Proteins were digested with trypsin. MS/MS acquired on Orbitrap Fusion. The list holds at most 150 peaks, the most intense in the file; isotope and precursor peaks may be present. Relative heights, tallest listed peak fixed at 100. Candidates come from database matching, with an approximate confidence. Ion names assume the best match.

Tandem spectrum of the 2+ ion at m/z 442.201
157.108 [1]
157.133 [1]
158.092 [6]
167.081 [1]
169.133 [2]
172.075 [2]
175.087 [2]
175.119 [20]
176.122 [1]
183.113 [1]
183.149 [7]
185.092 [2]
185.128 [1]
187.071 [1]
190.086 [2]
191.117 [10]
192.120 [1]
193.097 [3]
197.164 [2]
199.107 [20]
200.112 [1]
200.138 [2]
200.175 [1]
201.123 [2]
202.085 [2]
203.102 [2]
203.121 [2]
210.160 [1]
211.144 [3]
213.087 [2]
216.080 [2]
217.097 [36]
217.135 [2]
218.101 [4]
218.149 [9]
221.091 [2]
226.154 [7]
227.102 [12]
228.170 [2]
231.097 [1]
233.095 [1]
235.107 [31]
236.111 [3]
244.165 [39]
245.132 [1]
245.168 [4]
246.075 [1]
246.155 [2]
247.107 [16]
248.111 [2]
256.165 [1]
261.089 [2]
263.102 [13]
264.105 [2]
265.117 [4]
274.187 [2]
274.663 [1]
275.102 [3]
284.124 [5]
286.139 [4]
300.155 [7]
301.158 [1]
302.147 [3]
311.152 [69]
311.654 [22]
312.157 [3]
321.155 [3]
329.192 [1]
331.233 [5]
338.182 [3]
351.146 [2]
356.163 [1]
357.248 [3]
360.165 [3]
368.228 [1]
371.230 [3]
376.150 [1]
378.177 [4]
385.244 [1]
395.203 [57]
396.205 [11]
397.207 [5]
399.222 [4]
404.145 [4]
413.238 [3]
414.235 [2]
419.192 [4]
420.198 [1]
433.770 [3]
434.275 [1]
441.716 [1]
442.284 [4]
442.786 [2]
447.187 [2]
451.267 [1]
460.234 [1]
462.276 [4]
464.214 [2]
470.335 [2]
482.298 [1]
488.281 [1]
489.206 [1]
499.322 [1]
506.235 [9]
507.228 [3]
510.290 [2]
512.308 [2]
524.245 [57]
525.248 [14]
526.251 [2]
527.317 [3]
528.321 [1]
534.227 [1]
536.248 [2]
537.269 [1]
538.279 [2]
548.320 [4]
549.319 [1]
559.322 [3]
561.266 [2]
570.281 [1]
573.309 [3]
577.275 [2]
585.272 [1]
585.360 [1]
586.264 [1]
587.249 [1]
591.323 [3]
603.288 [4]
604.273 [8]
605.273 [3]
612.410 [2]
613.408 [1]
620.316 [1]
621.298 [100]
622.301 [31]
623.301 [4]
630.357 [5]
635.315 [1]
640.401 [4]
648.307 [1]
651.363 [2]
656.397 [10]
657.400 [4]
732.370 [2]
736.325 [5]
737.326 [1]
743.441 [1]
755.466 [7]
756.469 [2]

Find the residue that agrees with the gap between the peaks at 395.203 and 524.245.
For a gap of 129.042, the match is glutamate (E), with residue mass 129.043.

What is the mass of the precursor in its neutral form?
Computed: 882.387 Da. Method: (m/z − 1.00728) × 2.

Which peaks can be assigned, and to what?
y(1) +R = 175.119, y(2) +Y = 338.182, y(3) +G = 395.203, y(4) +E = 524.245, y(5) +P = 621.298, y(5)^2+ = 311.152, y(6) +D = 736.325, b(2) +FD = 263.102, y(1)-H2O = 157.108, y(1)-NH3 = 158.092, y(2)-NH3 = 321.155, y(3)-NH3 = 378.177, y(4)-H2O = 506.235, y(5)-H2O = 603.288, y(5)-NH3 = 604.273, y(5)-H2O^2+ = 302.147, a(2) = 235.107, int DP-CO = 185.092, int EG = 187.071, int GY-CO = 193.097, int PE-CO = 199.107, int DP = 213.087, int GY = 221.091, int PE = 227.102, int PEG = 284.124, int PEGY = 447.187, y(1) 13C = 176.122, int PE-CO 13C = 200.112, a(2) 13C = 236.111, b(2) 13C = 264.105, y(5)^2+ 13C = 311.654, y(5)^2+ 13C2 = 312.157, y(3) 13C = 396.205, y(3) 13C2 = 397.207, y(4) 13C = 525.248, y(4) 13C2 = 526.251, y(5)-NH3 13C = 605.273, y(5) 13C = 622.301, y(5) 13C2 = 623.301, y(6) 13C = 737.326

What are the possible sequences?
1. FDPEGYR: very high, 99%
Likely also present: KVADILPK (2+, m/z 442.28): b(2) = 228.170, y(2) = 244.165, y(3) = 357.248, b(4) = 414.235, y(4) = 470.335, b(5) = 527.317, y(5) = 585.360, b(6) = 640.401, y(6) = 656.397, y(7) = 755.466